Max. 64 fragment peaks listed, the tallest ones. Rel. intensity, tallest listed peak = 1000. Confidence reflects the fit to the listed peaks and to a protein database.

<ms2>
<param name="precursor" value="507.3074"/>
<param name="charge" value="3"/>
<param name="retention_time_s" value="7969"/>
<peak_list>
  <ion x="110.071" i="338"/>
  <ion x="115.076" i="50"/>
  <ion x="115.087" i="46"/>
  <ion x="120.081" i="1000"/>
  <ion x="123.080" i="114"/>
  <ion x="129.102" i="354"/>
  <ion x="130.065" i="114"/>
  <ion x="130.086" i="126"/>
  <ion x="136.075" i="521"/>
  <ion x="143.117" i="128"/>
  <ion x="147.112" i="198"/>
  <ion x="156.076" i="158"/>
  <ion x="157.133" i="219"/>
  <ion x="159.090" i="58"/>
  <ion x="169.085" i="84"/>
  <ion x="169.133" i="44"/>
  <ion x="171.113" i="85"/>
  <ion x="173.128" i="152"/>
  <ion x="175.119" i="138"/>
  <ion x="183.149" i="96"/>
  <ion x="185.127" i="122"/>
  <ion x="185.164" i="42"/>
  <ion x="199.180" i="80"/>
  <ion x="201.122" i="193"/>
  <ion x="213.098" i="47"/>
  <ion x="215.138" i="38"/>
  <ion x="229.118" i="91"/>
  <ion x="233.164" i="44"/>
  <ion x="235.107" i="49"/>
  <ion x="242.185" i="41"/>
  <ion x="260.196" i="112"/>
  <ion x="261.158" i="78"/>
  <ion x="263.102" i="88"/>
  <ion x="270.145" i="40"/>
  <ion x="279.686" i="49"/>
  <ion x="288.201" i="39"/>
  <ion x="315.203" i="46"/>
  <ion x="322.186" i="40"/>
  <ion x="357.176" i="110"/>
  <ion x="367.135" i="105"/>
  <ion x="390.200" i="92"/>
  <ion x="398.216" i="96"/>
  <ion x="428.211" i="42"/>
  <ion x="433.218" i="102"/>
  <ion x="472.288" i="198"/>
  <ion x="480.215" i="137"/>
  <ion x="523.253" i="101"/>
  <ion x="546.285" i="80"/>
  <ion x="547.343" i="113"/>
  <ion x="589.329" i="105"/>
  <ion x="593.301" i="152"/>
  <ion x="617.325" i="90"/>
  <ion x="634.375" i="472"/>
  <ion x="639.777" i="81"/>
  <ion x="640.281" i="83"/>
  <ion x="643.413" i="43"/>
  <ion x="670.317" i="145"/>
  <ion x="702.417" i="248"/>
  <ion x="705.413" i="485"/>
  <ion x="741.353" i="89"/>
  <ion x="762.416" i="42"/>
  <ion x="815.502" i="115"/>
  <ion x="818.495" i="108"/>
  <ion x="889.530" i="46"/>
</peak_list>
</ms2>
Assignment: LKEFLALASSSLLK
Reliability: 0.99
Lower-ranked matches: -
Mods: none
Formula: C71H122N16O20
Calculated monoisotopic mass: 1518.9021 Da
Precursor mass error: -1.2 ppm
Cleavages seen: 8 of 13
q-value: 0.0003
Taxon: Mus musculus
Peak labels: 120.081 immonium F, 705.413 y7, 634.375 y6, 129.102 y1-H2O, 702.417 b6, 147.112 y1, 130.086 y1-NH3, 815.502 b7, 547.343 y5, 260.196 y2, 818.495 y8, 390.200 int. EFL, 889.530 y9, 242.185 b2

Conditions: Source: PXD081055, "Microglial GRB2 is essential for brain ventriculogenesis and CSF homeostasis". Sample: Mus musculus. Recorded for this sample: material: whole brain; genotype: microglia-specific Grb2 knockout (Cx3cr1-Cre Grb2 fl/fl); health: hydrocephalus. Proteins were proteolysed with trypsin. The spectra come from Q Exactive Plus, and fragmentation was by HCD.